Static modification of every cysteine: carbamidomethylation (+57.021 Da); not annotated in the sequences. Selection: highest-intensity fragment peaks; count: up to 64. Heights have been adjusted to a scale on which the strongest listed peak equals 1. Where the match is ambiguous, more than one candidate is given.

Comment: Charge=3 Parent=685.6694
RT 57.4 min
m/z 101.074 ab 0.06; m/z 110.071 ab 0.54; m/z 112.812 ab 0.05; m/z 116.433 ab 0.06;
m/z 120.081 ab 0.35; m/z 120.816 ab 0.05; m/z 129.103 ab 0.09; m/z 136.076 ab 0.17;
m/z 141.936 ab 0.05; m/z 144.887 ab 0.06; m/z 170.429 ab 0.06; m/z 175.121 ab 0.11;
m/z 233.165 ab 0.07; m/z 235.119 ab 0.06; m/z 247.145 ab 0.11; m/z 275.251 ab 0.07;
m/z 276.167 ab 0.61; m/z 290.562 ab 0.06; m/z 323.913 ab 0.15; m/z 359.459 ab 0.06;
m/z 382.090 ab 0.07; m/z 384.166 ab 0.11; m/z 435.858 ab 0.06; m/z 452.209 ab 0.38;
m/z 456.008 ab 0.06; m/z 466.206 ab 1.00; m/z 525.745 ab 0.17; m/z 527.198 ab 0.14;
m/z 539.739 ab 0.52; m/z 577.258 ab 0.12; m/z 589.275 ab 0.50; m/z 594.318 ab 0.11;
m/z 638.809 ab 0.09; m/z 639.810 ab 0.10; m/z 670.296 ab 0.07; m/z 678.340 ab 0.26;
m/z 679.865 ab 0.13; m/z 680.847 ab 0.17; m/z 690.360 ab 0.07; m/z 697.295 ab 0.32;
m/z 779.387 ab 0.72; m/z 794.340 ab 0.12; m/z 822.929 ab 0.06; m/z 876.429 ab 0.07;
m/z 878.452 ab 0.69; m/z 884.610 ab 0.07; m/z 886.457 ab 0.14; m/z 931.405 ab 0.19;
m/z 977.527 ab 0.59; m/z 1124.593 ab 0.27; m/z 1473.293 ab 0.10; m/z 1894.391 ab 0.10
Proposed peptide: [Gln->pyro-Glu]-QYHDGLPHFVVTSISDTR
Certainty: very high, 99%
Next best: none
PTMs: cyclisation to pyroglutamate on the N-terminus
Calculated mass: 2053.9858 Da
Precursor mass error: +0.3 ppm
Bonds covered: 9 of 17
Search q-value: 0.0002
Source protein: Laminin subunit alpha-4 (Lama4, P97927)
Protein's organism: Mus musculus
Explained peaks: 110.071 = H immonium, 120.081 = F immonium, 136.076 = Y immonium, 175.121 = y1, 235.119 = internal PH, 247.145 = internal FV, 276.167 = y2, 384.166 = a3, 466.206 = b8(2+), 539.739 = b9(2+), 589.275 = b10(2+), 638.809 = b11(2+), 678.340 = y6, 679.865 = y12(2+), 697.295 = b6, 779.387 = y7, 794.340 = b7, 878.452 = y8, 931.405 = b8, 977.527 = y9, 1124.593 = y10

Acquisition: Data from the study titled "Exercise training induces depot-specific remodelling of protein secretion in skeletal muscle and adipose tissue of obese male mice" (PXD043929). Source species: Mus musculus. The study asks how exercise training changes the proteins secreted by skeletal muscle and adipose tissue in obese male mice. Explants of extensor digitorum longus and soleus muscle, visceral and subcutaneous fat from sedentary and exercise-trained obese mice were incubated in serum-free medium, and the conditioned medium was analysed by proteomics. Sample details: material: visceral (epididymal) adipose tissue explant secretome; treatment: exercise training; health: obese; medium: EX-CELL 325 PF CHO serum-free medium. The protease here was trypsin.